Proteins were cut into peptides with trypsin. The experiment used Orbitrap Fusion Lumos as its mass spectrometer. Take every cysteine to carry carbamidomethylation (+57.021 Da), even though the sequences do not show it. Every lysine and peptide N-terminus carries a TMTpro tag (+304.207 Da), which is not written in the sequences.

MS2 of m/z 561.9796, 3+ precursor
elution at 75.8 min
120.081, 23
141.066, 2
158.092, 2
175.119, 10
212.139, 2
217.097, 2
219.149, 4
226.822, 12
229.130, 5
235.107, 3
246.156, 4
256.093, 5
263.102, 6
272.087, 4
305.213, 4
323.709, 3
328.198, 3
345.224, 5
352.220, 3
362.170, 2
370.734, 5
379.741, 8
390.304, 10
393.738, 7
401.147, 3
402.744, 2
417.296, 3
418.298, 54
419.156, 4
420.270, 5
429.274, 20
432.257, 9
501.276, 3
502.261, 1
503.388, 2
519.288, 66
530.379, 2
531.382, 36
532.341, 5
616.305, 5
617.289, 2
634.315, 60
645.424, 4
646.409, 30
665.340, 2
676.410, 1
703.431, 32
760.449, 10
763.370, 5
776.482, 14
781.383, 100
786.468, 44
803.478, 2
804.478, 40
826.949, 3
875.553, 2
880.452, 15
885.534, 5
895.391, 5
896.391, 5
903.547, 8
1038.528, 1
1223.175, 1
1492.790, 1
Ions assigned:
y1 +R	175.119
y2 +A	246.156
y3 +V	345.224
y4 +S	432.257
y5 +S	519.288
y6 +D	634.315
y7 +F	781.383
y8 +V	880.452
y10 +GT	1038.528
b1 +L	418.298
b2 +I	531.382
b3 +D	646.409
b4 +G	703.431
b5 +T	804.478
b6 +V	903.547
y1-NH3	158.092
y2-NH3	229.130
y3-NH3	328.198
y5-H2O	501.276
y5-NH3	502.261
y6-H2O	616.305
y6-NH3	617.289
y7-H2O	763.370
b5-H2O	786.468
b6-H2O	885.534
a1	390.304
a2	503.388
a5	776.482
a6	875.553
int FD-CO	235.107
int FD	263.102
int VFD	362.170
immonium F	120.081
intact tag	305.213
Potential peptides:
  LIDGTVFDSSVAR	99%
Modifications: only the fixed ones; Calculated monoisotopic mass: 1682.9164 Da; Precursor error: +0.3 ppm; Explained intensity: 82%; Backbone bonds with an ion: 12 of 12; Stretches of unproven order: none